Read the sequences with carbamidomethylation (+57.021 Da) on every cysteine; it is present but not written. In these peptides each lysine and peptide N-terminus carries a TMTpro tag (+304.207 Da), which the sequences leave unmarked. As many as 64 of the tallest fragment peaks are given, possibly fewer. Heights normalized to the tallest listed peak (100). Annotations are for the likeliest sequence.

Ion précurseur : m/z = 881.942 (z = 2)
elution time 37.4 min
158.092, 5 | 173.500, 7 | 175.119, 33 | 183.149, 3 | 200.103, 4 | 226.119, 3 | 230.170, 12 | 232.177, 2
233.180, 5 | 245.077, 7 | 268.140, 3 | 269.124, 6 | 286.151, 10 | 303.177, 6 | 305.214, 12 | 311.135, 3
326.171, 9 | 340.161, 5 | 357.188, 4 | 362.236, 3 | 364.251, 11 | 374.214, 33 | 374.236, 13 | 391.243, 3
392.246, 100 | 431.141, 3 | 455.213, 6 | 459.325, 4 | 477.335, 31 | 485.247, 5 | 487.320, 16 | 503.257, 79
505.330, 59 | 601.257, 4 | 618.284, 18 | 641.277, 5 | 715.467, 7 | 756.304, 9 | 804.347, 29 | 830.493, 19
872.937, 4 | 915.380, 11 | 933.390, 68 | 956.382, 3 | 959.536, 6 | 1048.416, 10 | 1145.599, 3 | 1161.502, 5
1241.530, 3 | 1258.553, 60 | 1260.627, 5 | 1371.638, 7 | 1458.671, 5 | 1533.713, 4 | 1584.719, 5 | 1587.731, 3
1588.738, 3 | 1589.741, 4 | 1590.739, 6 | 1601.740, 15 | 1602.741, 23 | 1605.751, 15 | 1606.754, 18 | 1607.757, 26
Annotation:
175.119	y1
303.177	y2
374.214	y3
503.257	y4
618.284	y5
804.347	y7
933.390	y8
1048.416	y9
1161.502	y10
1258.553	y11
1371.638	y12
392.246	b1
505.330	b2
715.467	b4
830.493	b5
959.536	b6
1145.599	b8
1260.627	b9
158.092	y1-NH3
286.151	y2-NH3
357.188	y3-NH3
485.247	y4-H2O
601.257	y5-NH3
915.380	y8-H2O
1241.530	y11-NH3
487.320	b2-H2O
364.251	a1
477.335	a2
872.937	p-H2O++
200.103	int. AQ
245.077	int. DE
326.171	int. PLD
431.141	int. DEGE
455.213	int. PLDE
641.277	int. PLDEGE
305.214	cleaved tag
Likeliest peptide: SIPLDEGEDEAQR
Estimated probability: 99%
Other candidates: nothing close
Mods: only the fixed ones; Calculated monoisotopic mass: 1761.8706 Da; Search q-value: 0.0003

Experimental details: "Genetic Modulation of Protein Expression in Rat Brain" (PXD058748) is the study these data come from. Sample from Rattus norvegicus. The sample: material: whole brain. Protein cleavage by trypsin. The measurements used Orbitrap Fusion as the mass spectrometer and HCD for fragmentation.